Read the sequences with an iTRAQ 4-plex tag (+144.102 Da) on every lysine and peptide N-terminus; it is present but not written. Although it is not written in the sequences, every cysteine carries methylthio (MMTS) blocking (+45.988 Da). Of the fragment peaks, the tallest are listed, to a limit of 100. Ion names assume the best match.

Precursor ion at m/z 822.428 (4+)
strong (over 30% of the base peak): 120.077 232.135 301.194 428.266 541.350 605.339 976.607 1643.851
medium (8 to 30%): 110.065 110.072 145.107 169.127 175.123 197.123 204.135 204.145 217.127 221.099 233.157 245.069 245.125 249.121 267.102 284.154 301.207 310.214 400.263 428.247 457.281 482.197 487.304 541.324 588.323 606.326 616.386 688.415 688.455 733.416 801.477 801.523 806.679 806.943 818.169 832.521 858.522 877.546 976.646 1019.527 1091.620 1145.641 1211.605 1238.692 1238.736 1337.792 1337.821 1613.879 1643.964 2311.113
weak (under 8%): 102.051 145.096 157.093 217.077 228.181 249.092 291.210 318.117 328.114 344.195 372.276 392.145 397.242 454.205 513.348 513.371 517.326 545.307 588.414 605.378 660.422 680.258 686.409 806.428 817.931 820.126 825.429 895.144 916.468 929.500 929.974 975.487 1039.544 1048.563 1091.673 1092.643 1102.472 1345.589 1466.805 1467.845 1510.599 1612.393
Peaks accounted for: prec++ = 1643.851, y7 = 976.607, y5 = 605.339, a2 = 301.194, b3 = 428.266, b4 = 541.350, b5 = 688.415, y2-NH3 = 245.125, y9 = 1238.692, a3 = 400.263, prec-CH4SO++++ iso1 = 806.679, internal PVI = 310.214, y6 = 877.546, y12 = 1613.879, internal PVIF = 457.281, a1 = 204.145, y10 = 1337.792, internal DVK = 487.304, y5-NH3 = 588.323, b19 = 2311.113, b7 = 858.522, imm. H = 110.072, y8 = 1091.620, b10 = 1145.641, prec-NH3++++ = 818.169, a5 = 660.422, y11 = 1466.805, internal KPF = 517.326, prec-CH4SO++++ = 806.428, y3-NH3 = 344.195, internal DEF = 392.145, prec-H2O++++ = 817.931
Candidate: SPVIFIGTGEHM(+15.99)DEFEVFDVKPFVSR, probability 99%
Chemical formula: C146[13C]6H228N34[15N]2O43S
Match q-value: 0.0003
Order not shown by the fragments: S1-V3, I6-G7, T8-E10, H11-E14, P22-R26

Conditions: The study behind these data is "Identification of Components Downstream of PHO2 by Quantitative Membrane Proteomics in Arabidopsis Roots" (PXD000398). The sample material stems from Arabidopsis thaliana. Root membrane proteins were digested with trypsin, labelled with iTRAQ 4-plex and fractionated by SCX. LC-MS/MS ran on a Waters Q-TOF Premier (replicate 1) or an AB SCIEX TripleTOF 5600 (replicates 2 and 3). Experimental condition: material: root; fraction: SCX fraction 48. The peptides result from digestion with trypsin. Source instrument: TripleTOF 5600.